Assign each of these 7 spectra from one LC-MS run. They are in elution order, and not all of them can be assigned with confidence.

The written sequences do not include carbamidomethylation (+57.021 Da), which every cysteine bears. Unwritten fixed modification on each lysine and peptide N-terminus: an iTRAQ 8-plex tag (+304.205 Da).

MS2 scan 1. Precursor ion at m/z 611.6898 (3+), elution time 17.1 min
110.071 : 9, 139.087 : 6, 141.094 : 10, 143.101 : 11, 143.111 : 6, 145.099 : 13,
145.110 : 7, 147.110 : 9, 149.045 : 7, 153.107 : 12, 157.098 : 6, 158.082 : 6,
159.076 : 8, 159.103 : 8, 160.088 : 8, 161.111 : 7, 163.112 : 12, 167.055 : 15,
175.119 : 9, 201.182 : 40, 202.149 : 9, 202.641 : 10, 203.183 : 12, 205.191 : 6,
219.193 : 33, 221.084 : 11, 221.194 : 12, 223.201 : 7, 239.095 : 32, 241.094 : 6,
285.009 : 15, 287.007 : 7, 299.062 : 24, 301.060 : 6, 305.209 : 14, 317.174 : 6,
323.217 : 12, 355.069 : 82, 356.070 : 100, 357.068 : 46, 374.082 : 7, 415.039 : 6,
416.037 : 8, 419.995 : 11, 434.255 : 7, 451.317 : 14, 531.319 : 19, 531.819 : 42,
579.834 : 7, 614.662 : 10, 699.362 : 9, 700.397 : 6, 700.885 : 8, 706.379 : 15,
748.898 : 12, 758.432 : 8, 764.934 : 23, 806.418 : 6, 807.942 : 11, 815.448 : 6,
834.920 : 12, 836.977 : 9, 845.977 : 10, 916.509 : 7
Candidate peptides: {"EKYESHK": "60%", "other": "40%"}
Observed mass: 1832.048 Da
Peaks accounted for:
110.071 : 9 imm. H, 139.087 : 6 unassigned, 141.094 : 10 unassigned, 143.101 : 11 unassigned, 143.111 : 6 unassigned, 145.099 : 13 unassigned,
145.110 : 7 unassigned, 147.110 : 9 unassigned, 149.045 : 7 unassigned, 153.107 : 12 unassigned, 157.098 : 6 unassigned, 158.082 : 6 unassigned,
159.076 : 8 unassigned, 159.103 : 8 unassigned, 160.088 : 8 unassigned, 161.111 : 7 unassigned, 163.112 : 12 unassigned, 167.055 : 15 unassigned,
175.119 : 9 unassigned, 201.182 : 40 unassigned, 202.149 : 9 unassigned, 202.641 : 10 unassigned, 203.183 : 12 unassigned, 205.191 : 6 unassigned,
219.193 : 33 unassigned, 221.084 : 11 unassigned, 221.194 : 12 unassigned, 223.201 : 7 unassigned, 239.095 : 32 unassigned, 241.094 : 6 unassigned,
285.009 : 15 unassigned, 287.007 : 7 unassigned, 299.062 : 24 unassigned, 301.060 : 6 unassigned, 305.209 : 14 unassigned, 317.174 : 6 unassigned,
323.217 : 12 unassigned, 355.069 : 82 unassigned, 356.070 : 100 unassigned, 357.068 : 46 unassigned, 374.082 : 7 unassigned, 415.039 : 6 unassigned,
416.037 : 8 unassigned, 419.995 : 11 unassigned, 434.255 : 7 b1, 451.317 : 14 y1, 531.319 : 19 unassigned, 531.819 : 42 unassigned,
579.834 : 7 b4²⁺, 614.662 : 10 unassigned, 699.362 : 9 unassigned, 700.397 : 6 unassigned, 700.885 : 8 unassigned, 706.379 : 15 unassigned,
748.898 : 12 unassigned, 758.432 : 8 unassigned, 764.934 : 23 unassigned, 806.418 : 6 unassigned, 807.942 : 11 unassigned, 815.448 : 6 unassigned,
834.920 : 12 unassigned, 836.977 : 9 unassigned, 845.977 : 10 unassigned, 916.509 : 7 unassigned

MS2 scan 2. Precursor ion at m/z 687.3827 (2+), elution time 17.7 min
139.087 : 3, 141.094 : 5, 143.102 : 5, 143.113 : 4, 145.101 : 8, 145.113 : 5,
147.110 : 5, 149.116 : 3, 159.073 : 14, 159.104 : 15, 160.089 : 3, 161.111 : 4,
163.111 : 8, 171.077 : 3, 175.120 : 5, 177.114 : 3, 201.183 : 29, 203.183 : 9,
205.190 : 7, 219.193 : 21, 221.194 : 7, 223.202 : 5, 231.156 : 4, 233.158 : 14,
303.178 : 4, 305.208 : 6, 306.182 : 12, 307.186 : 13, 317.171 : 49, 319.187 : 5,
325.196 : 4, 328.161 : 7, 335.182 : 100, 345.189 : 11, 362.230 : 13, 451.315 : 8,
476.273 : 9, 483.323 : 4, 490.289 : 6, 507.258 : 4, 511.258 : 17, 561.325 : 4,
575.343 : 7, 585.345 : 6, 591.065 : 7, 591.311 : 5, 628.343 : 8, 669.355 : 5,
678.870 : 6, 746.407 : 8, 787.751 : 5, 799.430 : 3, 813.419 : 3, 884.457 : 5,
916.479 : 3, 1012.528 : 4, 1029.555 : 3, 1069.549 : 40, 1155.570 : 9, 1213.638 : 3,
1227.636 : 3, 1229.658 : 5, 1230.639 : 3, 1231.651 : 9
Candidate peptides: {"GNVCSTK": "90%"}
Modified residues: only the fixed ones
Theoretical neutral mass: 1372.7594 Da
From protein: Putative hemocytin (C7M84_019118, A0A3R7P7D5)
Observed mass: 1372.751 Da
Order taken from the database: C4-T6
Peaks accounted for:
139.087 : 3 unassigned, 141.094 : 5 unassigned, 143.102 : 5 unassigned, 143.113 : 4 unassigned, 145.101 : 8 unassigned, 145.113 : 5 unassigned,
147.110 : 5 unassigned, 149.116 : 3 unassigned, 159.073 : 14 unassigned, 159.104 : 15 unassigned, 160.089 : 3 unassigned, 161.111 : 4 unassigned,
163.111 : 8 unassigned, 171.077 : 3 unassigned, 175.120 : 5 unassigned, 177.114 : 3 unassigned, 201.183 : 29 unassigned, 203.183 : 9 unassigned,
205.190 : 7 unassigned, 219.193 : 21 unassigned, 221.194 : 7 unassigned, 223.202 : 5 unassigned, 231.156 : 4 unassigned, 233.158 : 14 unassigned,
303.178 : 4 unassigned, 305.208 : 6 whole tag, 306.182 : 12 unassigned, 307.186 : 13 unassigned, 317.171 : 49 unassigned, 319.187 : 5 unassigned,
325.196 : 4 unassigned, 328.161 : 7 unassigned, 335.182 : 100 unassigned, 345.189 : 11 unassigned, 362.230 : 13 b1, 451.315 : 8 y1,
476.273 : 9 b2, 483.323 : 4 unassigned, 490.289 : 6 unassigned, 507.258 : 4 unassigned, 511.258 : 17 unassigned, 561.325 : 4 unassigned,
575.343 : 7 b3, 585.345 : 6 unassigned, 591.065 : 7 unassigned, 591.311 : 5 unassigned, 628.343 : 8 unassigned, 669.355 : 5 unassigned,
678.870 : 6 p-NH3²⁺, 746.407 : 8 unassigned, 787.751 : 5 unassigned, 799.430 : 3 y4, 813.419 : 3 unassigned, 884.457 : 5 unassigned,
916.479 : 3 unassigned, 1012.528 : 4 y6, 1029.555 : 3 unassigned, 1069.549 : 40 unassigned, 1155.570 : 9 unassigned, 1213.638 : 3 unassigned,
1227.636 : 3 unassigned, 1229.658 : 5 unassigned, 1230.639 : 3 unassigned, 1231.651 : 9 unassigned

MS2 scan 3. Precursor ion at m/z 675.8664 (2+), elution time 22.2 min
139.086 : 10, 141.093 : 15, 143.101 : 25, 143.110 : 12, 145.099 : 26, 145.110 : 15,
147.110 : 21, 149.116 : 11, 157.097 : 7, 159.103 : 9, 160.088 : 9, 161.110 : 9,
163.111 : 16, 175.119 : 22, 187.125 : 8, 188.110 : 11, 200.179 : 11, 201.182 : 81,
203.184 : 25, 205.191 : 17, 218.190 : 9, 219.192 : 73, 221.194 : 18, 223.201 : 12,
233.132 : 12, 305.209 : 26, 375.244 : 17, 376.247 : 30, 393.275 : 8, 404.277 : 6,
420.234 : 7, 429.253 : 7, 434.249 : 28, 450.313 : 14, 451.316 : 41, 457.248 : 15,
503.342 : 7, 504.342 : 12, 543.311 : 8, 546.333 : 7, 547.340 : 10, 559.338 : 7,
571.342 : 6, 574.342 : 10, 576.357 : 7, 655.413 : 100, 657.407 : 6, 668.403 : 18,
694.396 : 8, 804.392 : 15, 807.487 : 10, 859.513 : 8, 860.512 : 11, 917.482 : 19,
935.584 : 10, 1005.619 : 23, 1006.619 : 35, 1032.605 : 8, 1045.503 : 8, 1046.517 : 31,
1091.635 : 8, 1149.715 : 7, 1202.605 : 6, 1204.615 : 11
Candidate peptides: {"EIGGSGGNSIR": "90%"}
Modified residues: only the fixed ones
Theoretical neutral mass: 1349.7206 Da
From protein: GH5 family protein GH5E (C7M84_015683, A0A423SQ44)
Observed mass: 1349.718 Da
Order taken from the database: G3-I10
Peaks accounted for:
139.086 : 10 unassigned, 141.093 : 15 unassigned, 143.101 : 25 unassigned, 143.110 : 12 unassigned, 145.099 : 26 unassigned, 145.110 : 15 unassigned,
147.110 : 21 unassigned, 149.116 : 11 unassigned, 157.097 : 7 unassigned, 159.103 : 9 unassigned, 160.088 : 9 unassigned, 161.110 : 9 unassigned,
163.111 : 16 unassigned, 175.119 : 22 y1, 187.125 : 8 unassigned, 188.110 : 11 unassigned, 200.179 : 11 unassigned, 201.182 : 81 unassigned,
203.184 : 25 unassigned, 205.191 : 17 unassigned, 218.190 : 9 unassigned, 219.192 : 73 unassigned, 221.194 : 18 unassigned, 223.201 : 12 unassigned,
233.132 : 12 unassigned, 305.209 : 26 unassigned, 375.244 : 17 unassigned, 376.247 : 30 unassigned, 393.275 : 8 unassigned, 404.277 : 6 unassigned,
420.234 : 7 unassigned, 429.253 : 7 unassigned, 434.249 : 28 unassigned, 450.313 : 14 unassigned, 451.316 : 41 unassigned, 457.248 : 15 unassigned,
503.342 : 7 unassigned, 504.342 : 12 unassigned, 543.311 : 8 unassigned, 546.333 : 7 unassigned, 547.340 : 10 b2, 559.338 : 7 unassigned,
571.342 : 6 unassigned, 574.342 : 10 unassigned, 576.357 : 7 unassigned, 655.413 : 100 unassigned, 657.407 : 6 unassigned, 668.403 : 18 unassigned,
694.396 : 8 unassigned, 804.392 : 15 y9, 807.487 : 10 unassigned, 859.513 : 8 unassigned, 860.512 : 11 unassigned, 917.482 : 19 y10,
935.584 : 10 unassigned, 1005.619 : 23 unassigned, 1006.619 : 35 unassigned, 1032.605 : 8 unassigned, 1045.503 : 8 unassigned, 1046.517 : 31 b9-NH3,
1091.635 : 8 unassigned, 1149.715 : 7 unassigned, 1202.605 : 6 unassigned, 1204.615 : 11 unassigned

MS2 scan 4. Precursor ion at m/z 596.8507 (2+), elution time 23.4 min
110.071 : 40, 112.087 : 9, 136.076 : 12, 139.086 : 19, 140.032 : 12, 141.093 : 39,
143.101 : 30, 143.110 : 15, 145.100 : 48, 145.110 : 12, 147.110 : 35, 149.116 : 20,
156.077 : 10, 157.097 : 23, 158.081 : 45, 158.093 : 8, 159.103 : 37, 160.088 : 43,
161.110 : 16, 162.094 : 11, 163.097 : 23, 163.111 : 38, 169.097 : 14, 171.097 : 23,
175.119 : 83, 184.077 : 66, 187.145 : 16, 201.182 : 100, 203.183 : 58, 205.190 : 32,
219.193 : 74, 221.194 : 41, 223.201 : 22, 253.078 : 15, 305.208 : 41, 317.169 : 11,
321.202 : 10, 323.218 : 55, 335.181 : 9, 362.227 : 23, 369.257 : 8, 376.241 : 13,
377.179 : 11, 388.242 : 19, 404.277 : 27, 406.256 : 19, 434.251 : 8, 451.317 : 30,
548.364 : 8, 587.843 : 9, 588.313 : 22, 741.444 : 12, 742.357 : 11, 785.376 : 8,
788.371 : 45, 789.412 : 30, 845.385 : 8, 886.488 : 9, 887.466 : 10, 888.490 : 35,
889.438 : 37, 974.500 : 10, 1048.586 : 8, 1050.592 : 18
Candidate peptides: {"VTNVSVNR": "80%", "other": "20%"}
Observed mass: 1191.687 Da
Peaks accounted for:
110.071 : 40 unassigned, 112.087 : 9 imm. R-NH3, 136.076 : 12 unassigned, 139.086 : 19 unassigned, 140.032 : 12 unassigned, 141.093 : 39 unassigned,
143.101 : 30 unassigned, 143.110 : 15 unassigned, 145.100 : 48 unassigned, 145.110 : 12 unassigned, 147.110 : 35 unassigned, 149.116 : 20 unassigned,
156.077 : 10 unassigned, 157.097 : 23 unassigned, 158.081 : 45 unassigned, 158.093 : 8 y1-NH3, 159.103 : 37 unassigned, 160.088 : 43 unassigned,
161.110 : 16 unassigned, 162.094 : 11 unassigned, 163.097 : 23 unassigned, 163.111 : 38 unassigned, 169.097 : 14 unassigned, 171.097 : 23 unassigned,
175.119 : 83 y1, 184.077 : 66 unassigned, 187.145 : 16 unassigned, 201.182 : 100 unassigned, 203.183 : 58 unassigned, 205.190 : 32 unassigned,
219.193 : 74 unassigned, 221.194 : 41 unassigned, 223.201 : 22 unassigned, 253.078 : 15 unassigned, 305.208 : 41 unassigned, 317.169 : 11 unassigned,
321.202 : 10 unassigned, 323.218 : 55 unassigned, 335.181 : 9 unassigned, 362.227 : 23 unassigned, 369.257 : 8 unassigned, 376.241 : 13 unassigned,
377.179 : 11 unassigned, 388.242 : 19 unassigned, 404.277 : 27 b1, 406.256 : 19 unassigned, 434.251 : 8 unassigned, 451.317 : 30 unassigned,
548.364 : 8 unassigned, 587.843 : 9 p-H2O²⁺, 588.313 : 22 unassigned, 741.444 : 12 unassigned, 742.357 : 11 unassigned, 785.376 : 8 unassigned,
788.371 : 45 unassigned, 789.412 : 30 y7, 845.385 : 8 unassigned, 886.488 : 9 unassigned, 887.466 : 10 unassigned, 888.490 : 35 unassigned,
889.438 : 37 unassigned, 974.500 : 10 unassigned, 1048.586 : 8 unassigned, 1050.592 : 18 unassigned

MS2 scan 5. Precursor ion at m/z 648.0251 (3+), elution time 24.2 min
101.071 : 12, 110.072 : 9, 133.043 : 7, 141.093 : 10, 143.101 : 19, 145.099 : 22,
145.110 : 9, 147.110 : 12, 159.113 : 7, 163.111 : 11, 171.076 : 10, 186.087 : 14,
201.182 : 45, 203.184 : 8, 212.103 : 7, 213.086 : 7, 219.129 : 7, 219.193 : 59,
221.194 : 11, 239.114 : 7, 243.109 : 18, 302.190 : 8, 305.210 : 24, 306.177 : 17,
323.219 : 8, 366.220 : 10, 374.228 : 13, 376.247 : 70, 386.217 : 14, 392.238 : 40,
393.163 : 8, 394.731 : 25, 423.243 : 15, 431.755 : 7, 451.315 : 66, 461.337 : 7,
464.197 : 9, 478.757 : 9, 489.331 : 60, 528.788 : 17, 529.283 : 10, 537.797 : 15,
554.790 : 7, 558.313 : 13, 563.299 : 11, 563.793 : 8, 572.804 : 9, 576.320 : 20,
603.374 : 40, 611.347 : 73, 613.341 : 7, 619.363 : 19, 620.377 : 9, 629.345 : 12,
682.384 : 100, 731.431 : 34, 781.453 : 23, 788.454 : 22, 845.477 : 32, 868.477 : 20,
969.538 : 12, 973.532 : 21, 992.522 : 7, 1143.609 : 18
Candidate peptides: {"AINQGGQTSVACK": "99%"}
Modified residues: only the fixed ones
Theoretical neutral mass: 1941.0563 Da
Observed mass: 1941.053 Da
Order taken from the database: none
Peaks accounted for:
101.071 : 12 imm. Q, 110.072 : 9 unassigned, 133.043 : 7 imm. C(cam), 141.093 : 10 unassigned, 143.101 : 19 unassigned, 145.099 : 22 unassigned,
145.110 : 9 unassigned, 147.110 : 12 unassigned, 159.113 : 7 unassigned, 163.111 : 11 unassigned, 171.076 : 10 unassigned, 186.087 : 14 QG internal,
201.182 : 45 unassigned, 203.184 : 8 unassigned, 212.103 : 7 unassigned, 213.086 : 7 unassigned, 219.129 : 7 unassigned, 219.193 : 59 unassigned,
221.194 : 11 unassigned, 239.114 : 7 unassigned, 243.109 : 18 NQ internal, 302.190 : 8 unassigned, 305.210 : 24 whole tag, 306.177 : 17 y2²⁺,
323.219 : 8 unassigned, 366.220 : 10 unassigned, 374.228 : 13 unassigned, 376.247 : 70 b1, 386.217 : 14 unassigned, 392.238 : 40 unassigned,
393.163 : 8 unassigned, 394.731 : 25 unassigned, 423.243 : 15 unassigned, 431.755 : 7 unassigned, 451.315 : 66 y1, 461.337 : 7 a2,
464.197 : 9 unassigned, 478.757 : 9 unassigned, 489.331 : 60 b2, 528.788 : 17 unassigned, 529.283 : 10 unassigned, 537.797 : 15 unassigned,
554.790 : 7 unassigned, 558.313 : 13 unassigned, 563.299 : 11 unassigned, 563.793 : 8 unassigned, 572.804 : 9 unassigned, 576.320 : 20 unassigned,
603.374 : 40 b3, 611.347 : 73 y2, 613.341 : 7 unassigned, 619.363 : 19 unassigned, 620.377 : 9 unassigned, 629.345 : 12 unassigned,
682.384 : 100 y3, 731.431 : 34 b4, 781.453 : 23 y4, 788.454 : 22 b5, 845.477 : 32 b6, 868.477 : 20 y5,
969.538 : 12 y6, 973.532 : 21 b7, 992.522 : 7 unassigned, 1143.609 : 18 b9-H2O

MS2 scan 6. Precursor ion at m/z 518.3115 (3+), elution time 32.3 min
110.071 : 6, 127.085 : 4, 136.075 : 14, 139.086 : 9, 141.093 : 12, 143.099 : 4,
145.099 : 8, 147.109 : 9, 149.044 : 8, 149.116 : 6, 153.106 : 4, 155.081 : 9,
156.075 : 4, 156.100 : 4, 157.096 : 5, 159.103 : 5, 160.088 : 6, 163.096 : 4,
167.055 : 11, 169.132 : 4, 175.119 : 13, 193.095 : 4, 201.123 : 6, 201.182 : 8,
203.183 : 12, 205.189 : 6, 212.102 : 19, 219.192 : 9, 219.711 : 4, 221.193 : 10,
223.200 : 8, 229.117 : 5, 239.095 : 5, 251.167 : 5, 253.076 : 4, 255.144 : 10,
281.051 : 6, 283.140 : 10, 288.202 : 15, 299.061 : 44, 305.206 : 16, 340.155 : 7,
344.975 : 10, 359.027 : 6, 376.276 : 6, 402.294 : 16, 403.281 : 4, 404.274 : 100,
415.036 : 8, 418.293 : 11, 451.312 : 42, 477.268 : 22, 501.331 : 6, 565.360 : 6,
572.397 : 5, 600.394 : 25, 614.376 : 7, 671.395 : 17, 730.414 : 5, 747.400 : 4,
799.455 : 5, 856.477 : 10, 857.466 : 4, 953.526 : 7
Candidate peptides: {"VPVPGGAGYK": "99%"}
Modified residues: only the fixed ones
Theoretical neutral mass: 1551.9234 Da
From protein: Alpha-mannosidase (C7M84_021358, A0A3R7QZR3)
Observed mass: 1551.913 Da
Order taken from the database: G6-A7
Peaks accounted for:
110.071 : 6 unassigned, 127.085 : 4 unassigned, 136.075 : 14 imm. Y, 139.086 : 9 unassigned, 141.093 : 12 unassigned, 143.099 : 4 unassigned,
145.099 : 8 unassigned, 147.109 : 9 unassigned, 149.044 : 8 unassigned, 149.116 : 6 unassigned, 153.106 : 4 unassigned, 155.081 : 9 unassigned,
156.075 : 4 unassigned, 156.100 : 4 unassigned, 157.096 : 5 unassigned, 159.103 : 5 unassigned, 160.088 : 6 unassigned, 163.096 : 4 unassigned,
167.055 : 11 unassigned, 169.132 : 4 unassigned, 175.119 : 13 unassigned, 193.095 : 4 unassigned, 201.123 : 6 unassigned, 201.182 : 8 unassigned,
203.183 : 12 unassigned, 205.189 : 6 unassigned, 212.102 : 19 PGG internal, 219.192 : 9 unassigned, 219.711 : 4 unassigned, 221.193 : 10 unassigned,
223.200 : 8 unassigned, 229.117 : 5 unassigned, 239.095 : 5 unassigned, 251.167 : 5 unassigned, 253.076 : 4 unassigned, 255.144 : 10 unassigned,
281.051 : 6 unassigned, 283.140 : 10 PGGA internal, 288.202 : 15 unassigned, 299.061 : 44 unassigned, 305.206 : 16 unassigned, 340.155 : 7 unassigned,
344.975 : 10 unassigned, 359.027 : 6 unassigned, 376.276 : 6 unassigned, 402.294 : 16 unassigned, 403.281 : 4 unassigned, 404.274 : 100 b1,
415.036 : 8 unassigned, 418.293 : 11 unassigned, 451.312 : 42 y1, 477.268 : 22 y7²⁺, 501.331 : 6 b2, 565.360 : 6 unassigned,
572.397 : 5 a3, 600.394 : 25 b3, 614.376 : 7 y2, 671.395 : 17 y3, 730.414 : 5 unassigned, 747.400 : 4 unassigned,
799.455 : 5 y5, 856.477 : 10 y6, 857.466 : 4 unassigned, 953.526 : 7 y7

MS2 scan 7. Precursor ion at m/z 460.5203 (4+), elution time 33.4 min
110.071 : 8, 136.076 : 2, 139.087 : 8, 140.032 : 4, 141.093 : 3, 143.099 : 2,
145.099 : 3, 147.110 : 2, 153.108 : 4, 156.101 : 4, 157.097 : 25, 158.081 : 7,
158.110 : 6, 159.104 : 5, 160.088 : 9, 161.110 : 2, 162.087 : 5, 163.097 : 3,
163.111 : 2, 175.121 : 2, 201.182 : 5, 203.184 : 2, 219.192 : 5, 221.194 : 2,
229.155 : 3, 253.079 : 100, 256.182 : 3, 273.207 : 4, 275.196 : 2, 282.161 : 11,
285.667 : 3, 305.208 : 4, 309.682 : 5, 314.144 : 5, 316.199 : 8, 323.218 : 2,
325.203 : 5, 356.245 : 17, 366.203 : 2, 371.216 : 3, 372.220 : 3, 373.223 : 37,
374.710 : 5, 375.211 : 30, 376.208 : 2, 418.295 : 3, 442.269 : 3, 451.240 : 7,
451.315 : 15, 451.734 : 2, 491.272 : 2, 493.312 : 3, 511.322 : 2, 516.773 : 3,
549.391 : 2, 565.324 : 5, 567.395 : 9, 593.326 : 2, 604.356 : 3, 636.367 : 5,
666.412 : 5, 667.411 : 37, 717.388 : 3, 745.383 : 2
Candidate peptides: {"HQYADLVTGVK": "90%"}
Modified residues: only the fixed ones
Theoretical neutral mass: 1838.0512 Da
Observed mass: 1838.052 Da
Order taken from the database: Y3-L6, V7-V10
Peaks accounted for:
110.071 : 8 imm. H, 136.076 : 2 imm. Y, 139.087 : 8 unassigned, 140.032 : 4 unassigned, 141.093 : 3 unassigned, 143.099 : 2 unassigned,
145.099 : 3 unassigned, 147.110 : 2 unassigned, 153.108 : 4 unassigned, 156.101 : 4 unassigned, 157.097 : 25 unassigned, 158.081 : 7 unassigned,
158.110 : 6 unassigned, 159.104 : 5 unassigned, 160.088 : 9 unassigned, 161.110 : 2 unassigned, 162.087 : 5 unassigned, 163.097 : 3 unassigned,
163.111 : 2 unassigned, 175.121 : 2 unassigned, 201.182 : 5 unassigned, 203.184 : 2 unassigned, 219.192 : 5 unassigned, 221.194 : 2 unassigned,
229.155 : 3 unassigned, 253.079 : 100 unassigned, 256.182 : 3 unassigned, 273.207 : 4 unassigned, 275.196 : 2 unassigned, 282.161 : 11 unassigned,
285.667 : 3 b2²⁺, 305.208 : 4 unassigned, 309.682 : 5 unassigned, 314.144 : 5 unassigned, 316.199 : 8 unassigned, 323.218 : 2 unassigned,
325.203 : 5 unassigned, 356.245 : 17 unassigned, 366.203 : 2 unassigned, 371.216 : 3 unassigned, 372.220 : 3 unassigned, 373.223 : 37 unassigned,
374.710 : 5 unassigned, 375.211 : 30 unassigned, 376.208 : 2 unassigned, 418.295 : 3 unassigned, 442.269 : 3 b1, 451.240 : 7 unassigned,
451.315 : 15 y1, 451.734 : 2 unassigned, 491.272 : 2 unassigned, 493.312 : 3 unassigned, 511.322 : 2 unassigned, 516.773 : 3 b6²⁺,
549.391 : 2 unassigned, 565.324 : 5 unassigned, 567.395 : 9 unassigned, 593.326 : 2 unassigned, 604.356 : 3 unassigned, 636.367 : 5 unassigned,
666.412 : 5 unassigned, 667.411 : 37 unassigned, 717.388 : 3 unassigned, 745.383 : 2 unassigned

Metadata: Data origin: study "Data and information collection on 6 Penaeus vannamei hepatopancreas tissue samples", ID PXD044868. This sample is of Penaeus vannamei origin. Sample conditions: material: hepatopancreas; treatment: white spot syndrome virus infection; time: 12 h post infection. The proteins underwent trypsin digestion. MS used: Q Exactive HF.